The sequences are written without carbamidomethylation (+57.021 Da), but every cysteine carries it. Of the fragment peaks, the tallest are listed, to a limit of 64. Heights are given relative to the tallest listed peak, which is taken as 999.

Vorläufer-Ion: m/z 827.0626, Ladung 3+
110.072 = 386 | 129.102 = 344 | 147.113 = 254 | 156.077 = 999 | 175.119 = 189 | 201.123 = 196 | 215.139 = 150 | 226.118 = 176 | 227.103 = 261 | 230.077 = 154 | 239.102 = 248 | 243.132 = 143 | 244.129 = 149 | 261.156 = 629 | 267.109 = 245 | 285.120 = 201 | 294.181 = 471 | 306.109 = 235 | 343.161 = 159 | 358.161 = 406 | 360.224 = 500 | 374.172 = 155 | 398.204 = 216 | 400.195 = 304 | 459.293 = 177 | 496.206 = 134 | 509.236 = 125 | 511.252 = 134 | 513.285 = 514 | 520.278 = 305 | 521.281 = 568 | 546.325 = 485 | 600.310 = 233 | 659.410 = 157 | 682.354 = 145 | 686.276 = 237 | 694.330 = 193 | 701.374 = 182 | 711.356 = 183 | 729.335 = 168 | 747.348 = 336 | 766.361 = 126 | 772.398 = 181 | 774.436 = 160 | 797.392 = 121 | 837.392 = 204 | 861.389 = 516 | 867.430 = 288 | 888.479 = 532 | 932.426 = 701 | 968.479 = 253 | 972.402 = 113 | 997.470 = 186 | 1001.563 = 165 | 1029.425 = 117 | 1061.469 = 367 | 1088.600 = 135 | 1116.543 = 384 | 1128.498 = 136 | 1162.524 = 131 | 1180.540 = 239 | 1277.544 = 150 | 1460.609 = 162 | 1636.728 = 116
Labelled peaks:
147.113	y1
261.156	y2
360.224	y3
459.293	y4
546.325	y5
659.410	y6
774.436	y7
888.479	y8
1001.563	y9
1088.600	y10
400.195	b3
600.310	b5
747.348	b6
861.389	b7
932.426	b8
1061.469	b9
1162.524	b10
1277.544	b11
129.102	y1-H2O
244.129	y2-NH3
729.335	b6-H2O
797.392	b7-CH4SO
997.470	b9-CH4SO
1460.609	b13-H2O
201.123	int(IS)
215.139	int(EI-CO)
230.077	int(DN)
243.132	int(EI)
343.161	int(IND)
Shortlist:
  RNEISM[+15.9949]NAETDNSINDISVVNK, confident
Modified residues: oxidation on M6; Elemental formula: C99H167N31O41S; Calculated monoisotopic mass: 2478.1656 Da; Intensity explained: 46%; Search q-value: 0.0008; Neutral mass: 2478.166 Da; Stretches of unproven order: R1-E3, I4-S5

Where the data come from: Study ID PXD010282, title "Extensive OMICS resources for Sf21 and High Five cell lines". Species listed for the study: Spodoptera frugiperda and Trichoplusia ni. Digestion protease: trypsin. Processing: isotope clusters collapsed and converted to charge 1; other peaks left as measured.